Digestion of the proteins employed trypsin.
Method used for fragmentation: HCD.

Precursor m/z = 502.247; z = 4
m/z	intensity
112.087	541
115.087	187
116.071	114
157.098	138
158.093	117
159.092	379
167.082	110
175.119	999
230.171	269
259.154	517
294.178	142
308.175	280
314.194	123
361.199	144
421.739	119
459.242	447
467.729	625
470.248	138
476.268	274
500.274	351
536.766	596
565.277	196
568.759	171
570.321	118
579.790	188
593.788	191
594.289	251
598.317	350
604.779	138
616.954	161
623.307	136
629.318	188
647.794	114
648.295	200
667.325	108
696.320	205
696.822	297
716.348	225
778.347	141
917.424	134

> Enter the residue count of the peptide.
The peptide is 17 residues long.

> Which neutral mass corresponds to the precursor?
Using (m/z − 1.00728) × 4, the mass is 2004.959 Da.

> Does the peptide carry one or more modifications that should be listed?
Yes, it has a TMT 6/10/11-plex tag on the N-terminus and deamidation on N9.

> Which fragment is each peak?
R-NH3 immonium = 112.087 | y1-NH3 = 158.093 | W immonium = 159.092 | y1 = 175.119 | whole tag = 230.171 | y3^2+ = 259.154 | b4^2+ = 308.175 | y2-NH3 = 314.194 | b3 = 459.242 | y8^2+ = 467.729 | b8-H2O^2+ = 470.248 | y3-NH3 = 500.274 | b9^2+ = 536.766 | b10^2+ = 565.277 | y10^2+ = 568.759 | b11^2+ = 593.788 | b11^2+ isotope = 594.289 | b4-NH3 = 598.317 | y4-NH3 = 629.318 | y12^2+ = 647.794 | y13^2+ = 696.320 | y13^2+ isotope = 696.822 | y5-NH3 = 716.348 | y8-NH3 = 917.424

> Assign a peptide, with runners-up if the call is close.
{"(tmt)-GGDRPSASN(deam)GGSSEWRR": "99%"}

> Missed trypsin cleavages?
The number of missed sites is 1: after R16.